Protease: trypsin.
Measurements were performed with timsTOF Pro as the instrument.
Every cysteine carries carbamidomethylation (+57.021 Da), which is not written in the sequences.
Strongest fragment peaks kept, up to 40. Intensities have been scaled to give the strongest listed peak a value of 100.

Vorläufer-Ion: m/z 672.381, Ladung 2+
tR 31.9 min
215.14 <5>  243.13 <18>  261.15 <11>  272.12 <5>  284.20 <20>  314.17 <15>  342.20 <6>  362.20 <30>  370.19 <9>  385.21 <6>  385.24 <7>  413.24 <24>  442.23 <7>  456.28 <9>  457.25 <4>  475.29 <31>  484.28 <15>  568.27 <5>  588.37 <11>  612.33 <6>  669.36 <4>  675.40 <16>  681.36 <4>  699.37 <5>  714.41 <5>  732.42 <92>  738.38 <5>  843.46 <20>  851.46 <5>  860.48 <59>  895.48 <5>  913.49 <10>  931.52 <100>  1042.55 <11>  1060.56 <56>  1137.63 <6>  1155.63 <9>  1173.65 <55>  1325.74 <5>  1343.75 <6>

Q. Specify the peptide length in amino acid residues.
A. Length: 13 residues.

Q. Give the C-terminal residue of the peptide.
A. K, lysine.

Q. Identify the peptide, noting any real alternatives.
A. {"AVLEAQGSILTNK": "99%"}

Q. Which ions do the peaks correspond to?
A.
- internal LT, 215.14
- internal LE, 243.13
- y2, 261.15
- b3, 284.20
- internal LEA, 314.17
- y3, 362.20
- a4, 385.24
- b4, 413.24
- internal LEAQ, 442.23
- a5, 456.28
- y4, 475.29
- b5, 484.28
- y5, 588.37
- b6, 612.33
- b7, 669.36
- y6, 675.40
- y7-18, 714.41
- y7, 732.42
- b8-18, 738.38
- y8-17, 843.46
- b9-18, 851.46
- y8, 860.48
- y9, 931.52
- y10-18, 1042.55
- y10, 1060.56
- y11-18, 1155.63
- y11, 1173.65
- parent, 1343.75

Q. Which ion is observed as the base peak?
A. The ion y9 accounts for m/z 931.52: the last 9 residues (AQGSILTNK), charge 1+.